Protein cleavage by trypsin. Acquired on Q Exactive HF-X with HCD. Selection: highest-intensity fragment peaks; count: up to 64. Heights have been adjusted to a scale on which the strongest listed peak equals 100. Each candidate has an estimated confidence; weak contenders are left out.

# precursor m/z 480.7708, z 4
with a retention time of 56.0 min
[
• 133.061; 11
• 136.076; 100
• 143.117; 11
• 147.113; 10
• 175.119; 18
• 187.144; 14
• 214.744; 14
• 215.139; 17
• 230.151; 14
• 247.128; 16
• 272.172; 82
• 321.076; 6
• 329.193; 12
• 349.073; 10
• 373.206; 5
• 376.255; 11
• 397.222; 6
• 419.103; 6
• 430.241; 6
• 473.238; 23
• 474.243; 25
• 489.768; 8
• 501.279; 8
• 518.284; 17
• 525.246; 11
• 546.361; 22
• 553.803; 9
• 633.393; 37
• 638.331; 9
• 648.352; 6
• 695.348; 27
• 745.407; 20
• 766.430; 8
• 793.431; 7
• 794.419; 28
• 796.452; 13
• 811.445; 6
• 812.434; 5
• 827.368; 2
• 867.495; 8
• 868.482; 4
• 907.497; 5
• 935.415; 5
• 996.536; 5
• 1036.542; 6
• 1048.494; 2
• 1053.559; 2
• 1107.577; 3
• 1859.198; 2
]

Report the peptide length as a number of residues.
17 residues long.

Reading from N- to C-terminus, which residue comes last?
Lysine, symbol K.

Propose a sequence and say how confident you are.
1. QLYHLGVIEAYSGLTKK (confidence 0.99)

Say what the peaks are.
imm(Y) 136.08, y1 147.11, int LT-CO 187.14, int LT 215.14, int TK 230.15, y3 376.26, b7-H2O^2 397.22, y9-H2O^2 489.77, b9-H2O^2 518.28, b4-NH3 525.25, y5 546.36, b10-H2O^2 553.80, y6 633.39, b5-NH3 638.33, b6-NH3 695.35, b7-H2O 793.43, b7-NH3 794.42, y7 796.45, b7 811.45, y8 867.50, b8-NH3 907.50, y9 996.54, b9-NH3 1036.54, b10-NH3 1107.58

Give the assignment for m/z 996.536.
Identity of m/z 996.536: y9 - the last 9 residues (EAYSGLTKK), charge 1+.

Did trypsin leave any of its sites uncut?
Yes, 1: after K16.

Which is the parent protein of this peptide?
ATP-dependent RNA helicase A (Dhx9, O70133), residues 251 to 267.

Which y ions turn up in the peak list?
y1, y3, y5, y6, y7, y8 and y9.